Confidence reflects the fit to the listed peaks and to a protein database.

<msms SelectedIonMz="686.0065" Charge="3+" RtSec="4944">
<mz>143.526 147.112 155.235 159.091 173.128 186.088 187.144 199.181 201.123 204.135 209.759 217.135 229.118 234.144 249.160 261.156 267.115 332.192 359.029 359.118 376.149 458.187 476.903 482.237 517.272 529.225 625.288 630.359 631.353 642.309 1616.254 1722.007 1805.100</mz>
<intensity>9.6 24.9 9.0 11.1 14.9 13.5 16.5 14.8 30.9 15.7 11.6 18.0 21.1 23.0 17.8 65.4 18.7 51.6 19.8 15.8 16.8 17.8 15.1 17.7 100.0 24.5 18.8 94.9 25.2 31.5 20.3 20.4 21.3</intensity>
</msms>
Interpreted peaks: 147.112 y1 +K; 204.135 y2 +G; 261.156 y3 +G; 332.192 y4 +A; 517.272 y6 +GQ; 630.359 y7 +L; 642.309 b6; 625.288 b6-NH3; 186.088 internal GQ; 359.118 internal DEN; 458.187 internal DENV
Peptide matches:
1. LADENVYMVDYLLGQAGGK, probability 90%
Chemical formula: C91H142N22O30S; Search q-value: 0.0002; Protein match: Periodic tryptophan protein 2 (MMYC01_207860, A0A175VRN6); Observed mass: 2054.998 Da

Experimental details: The biological material was derived from Madurella mycetomatis. Experimental condition: strain: MM55; material: mycelia; treatment: iron limitation; time: 7 days; medium: iron-deplete yeast nitrogen base with glucose and glutamine, pH 6.5; extract: SDS lysate, FASP tryptic digest. Digestion: trypsin. How were the spectra acquired? On Q Exactive, using HCD.